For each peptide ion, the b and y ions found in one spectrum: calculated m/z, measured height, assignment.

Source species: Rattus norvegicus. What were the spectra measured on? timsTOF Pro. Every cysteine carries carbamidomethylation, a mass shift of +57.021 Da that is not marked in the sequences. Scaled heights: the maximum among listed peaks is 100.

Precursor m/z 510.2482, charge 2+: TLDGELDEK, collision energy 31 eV
  805.3574 (100.0) y7
  918.4415 (56.8) y8
  504.2664 (56.3) y4
  391.1823 (54.8) y3
  276.1554 (34.0) y2
  633.3090 (28.4) y5
  744.3410 (21.8) b7
  690.3304 (20.8) y6

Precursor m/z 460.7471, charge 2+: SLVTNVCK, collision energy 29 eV
  720.3709 (100.0) y6
  621.3025 (40.9) y5
  307.1435 (15.2) y2
  520.2548 (13.9) y4
  406.2119 (13.7) y3
  201.1234 (13.5) b2
  300.1918 (12.6) b3
  401.2395 (11.3) b4
  515.2824 (10.3) b5
  833.4550 (5.1) y7
  774.3815 (2.6) b7

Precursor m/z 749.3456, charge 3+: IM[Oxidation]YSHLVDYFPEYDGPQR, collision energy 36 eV
  481.2223 (100.0) y8++
  424.1901 (97.0) b3
  457.2518 (69.0) y4
  572.2787 (46.0) y5
  864.3846 (46.0) y7
  488.2339 (41.0) b8++
  961.4374 (38.0) y8
  975.4604 (36.0) b8
  1386.5961 (31.0) y11
  761.3651 (9.0) b6